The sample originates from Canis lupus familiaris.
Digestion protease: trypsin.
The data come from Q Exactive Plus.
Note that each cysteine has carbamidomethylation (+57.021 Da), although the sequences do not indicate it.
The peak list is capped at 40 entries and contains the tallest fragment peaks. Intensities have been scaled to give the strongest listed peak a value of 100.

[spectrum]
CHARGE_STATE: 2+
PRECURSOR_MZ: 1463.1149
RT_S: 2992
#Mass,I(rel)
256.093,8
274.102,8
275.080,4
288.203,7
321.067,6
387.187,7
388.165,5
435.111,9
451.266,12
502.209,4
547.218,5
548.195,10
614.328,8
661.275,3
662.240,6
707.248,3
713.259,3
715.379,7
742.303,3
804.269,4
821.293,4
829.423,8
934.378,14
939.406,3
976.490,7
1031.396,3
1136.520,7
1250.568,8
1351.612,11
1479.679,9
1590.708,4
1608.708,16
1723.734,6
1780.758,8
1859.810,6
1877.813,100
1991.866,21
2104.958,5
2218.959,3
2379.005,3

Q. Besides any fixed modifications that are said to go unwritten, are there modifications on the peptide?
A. None to report.

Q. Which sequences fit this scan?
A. DSALCCNLNPGDEQTNCFNTYYLR - very high, 99%

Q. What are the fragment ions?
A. b3-H2O 256.093, b3 274.102, int. CN 275.080, y2 288.203, int. CC 321.067, b4 387.187, int. CNL 388.165, int. CCN 435.111, y3 451.266, int. CNLN 502.209, b5 547.218, int. LCCN 548.195, y4 614.328, b6 707.248, y5 715.379, b7-NH3 804.269, b7 821.293, y6 829.423, b8 934.378, y15^2 939.406, y7 976.490, b9-NH3 1031.396, y8 1136.520, y9 1250.568, y10 1351.612, y11 1479.679, y12-H2O 1590.708, y12 1608.708, y13 1723.734, y14 1780.758, y15-H2O 1859.810, y15 1877.813, y16 1991.866, y17 2104.958, y18 2218.959, y19 2379.005

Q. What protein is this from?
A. Extracellular matrix protein 1 (ECM1, A0A8I3P5P0), residues 504 to 527 (other genes whose proteins hold it: 4).